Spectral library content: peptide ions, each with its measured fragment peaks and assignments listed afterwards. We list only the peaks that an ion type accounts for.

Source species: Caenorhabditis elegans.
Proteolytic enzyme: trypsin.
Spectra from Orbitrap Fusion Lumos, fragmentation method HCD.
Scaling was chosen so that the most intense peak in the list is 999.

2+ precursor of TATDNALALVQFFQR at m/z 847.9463
120.081|166 imm F,
145.097|108 a2,
173.093|132 b2,
175.118|169 y1,
433.222|124 y3-NH3,
486.188|194 b5-NH3,
557.223|173 b6-NH3,
574.241|113 b6,
725.378|256 y5,
824.442|403 y6,
937.530|564 y7,
1008.565|999 y8,
1121.644|631 y9,
1192.699|259 y10
Certainty: 99%

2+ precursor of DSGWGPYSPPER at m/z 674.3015
136.076|90 imm Y,
159.092|305 imm W,
175.119|133 y1,
244.109|61 internal GW,
423.212|116 y7²⁺,
498.269|419 y4,
503.195|99 b5,
585.301|262 y5,
748.370|115 y6,
845.416|594 y7,
902.439|999 y8
Certainty: 99%

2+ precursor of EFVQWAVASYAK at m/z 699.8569
120.081|169 imm F,
129.103|152 y1-H2O,
136.077|148 imm Y,
147.113|160 y1,
218.151|165 y2,
228.136|326 internal VQ,
249.125|999 a2,
259.109|173 b2-H2O,
277.120|710 b2,
358.178|234 b3-H2O,
375.207|120 internal FVQ,
376.188|115 b3,
381.217|209 y3,
468.246|381 y4,
486.239|105 b4-H2O,
503.264|154 y9-H2O²⁺,
539.286|626 y5,
638.355|321 y6,
672.317|101 b5-H2O,
709.393|829 y7,
895.474|856 y8,
896.476|930 y8+i,
1006.506|341 y9-NH3,
1023.534|377 y9,
1024.534|409 y9+i
Certainty: 99%